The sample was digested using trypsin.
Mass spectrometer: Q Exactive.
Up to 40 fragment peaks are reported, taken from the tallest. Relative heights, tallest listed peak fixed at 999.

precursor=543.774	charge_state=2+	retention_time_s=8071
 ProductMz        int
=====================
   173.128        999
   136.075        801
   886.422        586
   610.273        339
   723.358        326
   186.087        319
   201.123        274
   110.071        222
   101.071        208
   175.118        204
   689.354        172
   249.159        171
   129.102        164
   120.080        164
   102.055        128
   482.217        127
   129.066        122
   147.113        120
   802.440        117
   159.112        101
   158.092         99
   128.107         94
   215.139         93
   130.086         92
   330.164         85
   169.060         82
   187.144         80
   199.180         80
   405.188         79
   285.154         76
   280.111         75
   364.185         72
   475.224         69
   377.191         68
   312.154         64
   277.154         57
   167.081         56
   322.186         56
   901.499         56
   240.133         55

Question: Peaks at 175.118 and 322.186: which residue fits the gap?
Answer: Measured gap 147.068 versus residue mass 147.068: a match to phenylalanine (F).

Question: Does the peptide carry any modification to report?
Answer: The answer is yes: carbamidomethylation on C6.

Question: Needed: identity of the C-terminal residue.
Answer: Arginine, written R.

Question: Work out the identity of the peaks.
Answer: 175.118 -> y1+ +R, 322.186 -> y2+ +F, 482.217 -> y3+ +C[+57.0215], 610.273 -> y4+ +Q, 723.358 -> y5+ +L, 886.422 -> y6+ +Y, 201.123 -> b2+ +SI, 364.185 -> b3+ +Y, 158.092 -> y1-NH3+, 173.128 -> a2+, 249.159 -> internal IY-CO, 277.154 -> internal IY, 101.071 -> immonium Q, 120.080 -> immonium F, 136.075 -> immonium Y

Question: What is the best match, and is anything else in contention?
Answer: SIYLQC[+57.0215]FR (very strong)